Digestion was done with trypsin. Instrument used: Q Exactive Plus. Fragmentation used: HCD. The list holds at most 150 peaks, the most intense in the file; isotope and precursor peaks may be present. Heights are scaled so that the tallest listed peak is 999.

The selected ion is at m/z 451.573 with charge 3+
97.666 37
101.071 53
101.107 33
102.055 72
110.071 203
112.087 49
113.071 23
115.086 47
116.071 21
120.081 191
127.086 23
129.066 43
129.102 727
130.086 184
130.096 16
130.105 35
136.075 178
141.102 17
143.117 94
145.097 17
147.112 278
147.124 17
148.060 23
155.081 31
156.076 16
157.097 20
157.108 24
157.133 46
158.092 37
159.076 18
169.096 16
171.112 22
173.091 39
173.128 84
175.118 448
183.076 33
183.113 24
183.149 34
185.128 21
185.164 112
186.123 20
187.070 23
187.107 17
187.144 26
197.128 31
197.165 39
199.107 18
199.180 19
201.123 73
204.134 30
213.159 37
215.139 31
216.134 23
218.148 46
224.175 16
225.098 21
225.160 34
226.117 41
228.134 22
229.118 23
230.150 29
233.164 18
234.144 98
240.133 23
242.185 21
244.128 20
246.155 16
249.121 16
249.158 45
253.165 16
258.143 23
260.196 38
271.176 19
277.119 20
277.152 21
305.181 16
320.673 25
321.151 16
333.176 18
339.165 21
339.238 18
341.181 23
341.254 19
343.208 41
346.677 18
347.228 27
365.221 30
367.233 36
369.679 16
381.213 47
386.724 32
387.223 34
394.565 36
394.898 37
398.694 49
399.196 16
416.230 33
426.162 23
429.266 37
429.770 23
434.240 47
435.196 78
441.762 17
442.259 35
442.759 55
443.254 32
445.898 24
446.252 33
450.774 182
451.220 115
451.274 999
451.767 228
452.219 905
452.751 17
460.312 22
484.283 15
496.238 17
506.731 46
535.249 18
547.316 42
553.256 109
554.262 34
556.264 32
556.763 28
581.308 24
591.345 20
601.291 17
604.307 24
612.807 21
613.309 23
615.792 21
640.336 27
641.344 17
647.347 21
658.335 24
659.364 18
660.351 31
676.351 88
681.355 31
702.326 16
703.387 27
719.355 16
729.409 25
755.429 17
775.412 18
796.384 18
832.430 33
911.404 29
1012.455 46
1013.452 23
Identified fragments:
- 147.112: y1 +K
- 234.144: y2 +S
- 381.213: y3 +F
- 496.238: y4 +D
- 553.256: y5 +G
- 681.355: y6 +K
- 341.181: y6++
- 796.384: y7 +D
- 398.694: y7++
- 911.404: y8 +D
- 1012.455: y9 +T
- 506.731: y9++
- 556.264: y10++ +V
- 612.807: y11++ +L
- 242.185: b2 +KL
- 341.254: b3 +V
- 129.102: y1-H2O
- 130.086: y1-NH3
- 216.134: y2-H2O
- 535.249: y5-H2O
- 224.175: b2-H2O
- 225.160: b2-NH3
- 101.107: a1
- 445.898: prec-NH3+++
- 120.081: imm(F)
- 130.105: y1-H2O M+1
- 399.196: y7++ M+1
- 554.262: y5 M+1
- 556.763: y10++ M+1
- 613.309: y11++ M+1
- 1013.452: y9 M+1
Shortlist:
* KLVTDDKGDFSK - 0.99
Formula: C59H97N15O21
Backbone bonds with an ion: 11 of 11
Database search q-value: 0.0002
Precursor neutral mass: 1351.697 Da
Residues whose order the peaks leave open: none